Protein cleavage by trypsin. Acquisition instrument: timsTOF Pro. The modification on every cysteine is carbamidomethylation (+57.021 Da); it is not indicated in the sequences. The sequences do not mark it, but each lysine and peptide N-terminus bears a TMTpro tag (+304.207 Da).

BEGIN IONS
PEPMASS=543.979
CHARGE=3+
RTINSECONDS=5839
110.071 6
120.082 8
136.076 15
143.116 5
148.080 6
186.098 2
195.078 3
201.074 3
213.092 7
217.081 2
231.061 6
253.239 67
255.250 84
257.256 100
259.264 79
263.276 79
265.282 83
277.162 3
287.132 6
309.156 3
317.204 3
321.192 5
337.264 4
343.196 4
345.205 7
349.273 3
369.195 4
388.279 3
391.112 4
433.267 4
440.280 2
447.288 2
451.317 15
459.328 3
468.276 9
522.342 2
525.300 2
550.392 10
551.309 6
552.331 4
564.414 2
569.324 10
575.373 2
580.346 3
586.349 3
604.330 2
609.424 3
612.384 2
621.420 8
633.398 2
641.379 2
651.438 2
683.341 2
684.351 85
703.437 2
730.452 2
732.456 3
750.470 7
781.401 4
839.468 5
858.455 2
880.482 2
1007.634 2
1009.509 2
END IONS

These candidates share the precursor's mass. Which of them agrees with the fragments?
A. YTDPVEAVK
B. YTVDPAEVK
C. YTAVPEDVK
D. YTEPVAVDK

Choose A, YTDPVEAVK.

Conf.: fairly high
Explained peaks: imm. Y (136.08) | a1 (440.28) | y1 (451.32) | b1 (468.28) | y2 (550.39) | b2-H2O (551.31) | b2 (569.32) | y3 (621.42) | b3 (684.35) | y4-H2O (732.46) | y4 (750.47) | b4 (781.40) | b5 (880.48) | b6 (1009.51)